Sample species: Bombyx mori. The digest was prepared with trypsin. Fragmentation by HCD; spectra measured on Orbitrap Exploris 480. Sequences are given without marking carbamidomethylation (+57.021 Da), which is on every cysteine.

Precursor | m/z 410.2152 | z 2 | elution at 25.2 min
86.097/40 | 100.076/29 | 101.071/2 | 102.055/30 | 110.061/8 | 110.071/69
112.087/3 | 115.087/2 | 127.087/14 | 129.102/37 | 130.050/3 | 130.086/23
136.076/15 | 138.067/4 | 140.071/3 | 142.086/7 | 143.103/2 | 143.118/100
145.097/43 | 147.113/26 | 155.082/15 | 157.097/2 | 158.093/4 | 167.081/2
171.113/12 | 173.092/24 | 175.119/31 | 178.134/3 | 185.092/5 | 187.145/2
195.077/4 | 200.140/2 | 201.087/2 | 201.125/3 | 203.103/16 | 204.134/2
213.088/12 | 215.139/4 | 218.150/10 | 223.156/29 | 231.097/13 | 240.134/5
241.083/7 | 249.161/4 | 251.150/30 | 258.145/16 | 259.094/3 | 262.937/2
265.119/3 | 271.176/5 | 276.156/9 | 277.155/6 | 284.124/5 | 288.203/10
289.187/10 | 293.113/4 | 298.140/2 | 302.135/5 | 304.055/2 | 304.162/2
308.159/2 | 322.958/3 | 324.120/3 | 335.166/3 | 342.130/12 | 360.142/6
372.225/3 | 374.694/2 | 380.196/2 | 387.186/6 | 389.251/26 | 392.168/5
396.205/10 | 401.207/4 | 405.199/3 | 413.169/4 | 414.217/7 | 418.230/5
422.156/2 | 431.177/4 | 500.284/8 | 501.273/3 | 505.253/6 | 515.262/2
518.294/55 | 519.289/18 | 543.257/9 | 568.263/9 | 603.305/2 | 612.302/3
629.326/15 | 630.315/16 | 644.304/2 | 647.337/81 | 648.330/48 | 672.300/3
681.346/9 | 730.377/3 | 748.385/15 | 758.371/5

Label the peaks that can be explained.
  175.119 y1 +R
  288.203 y2 +L
  389.251 y3 +T
  518.294 y4 +E
  647.337 y5 +E
  748.385 y6 +T
  374.694 y6 2+
  173.092 b2 +AT
  302.135 b3 +E
  431.177 b4 +E
  158.093 y1-NH3
  271.176 y2-NH3
  372.225 y3-NH3
  500.284 y4-H2O
  501.273 y4-NH3
  629.326 y5-H2O
  630.315 y5-NH3
  730.377 y6-H2O
  155.082 b2-H2O
  284.124 b3-H2O
  413.169 b4-H2O
  145.097 a2
  401.207 parent-H2O 2+
  342.130 internal-TEE-H2O
  360.142 internal-TEE
  86.097 immonium L/I
  102.055 immonium E
  112.087 immonium R-NH3

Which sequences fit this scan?
ATEETLR [99%]

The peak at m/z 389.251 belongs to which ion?
m/z 389.251 = y3; the last 3 residues (TLR), charge 1+.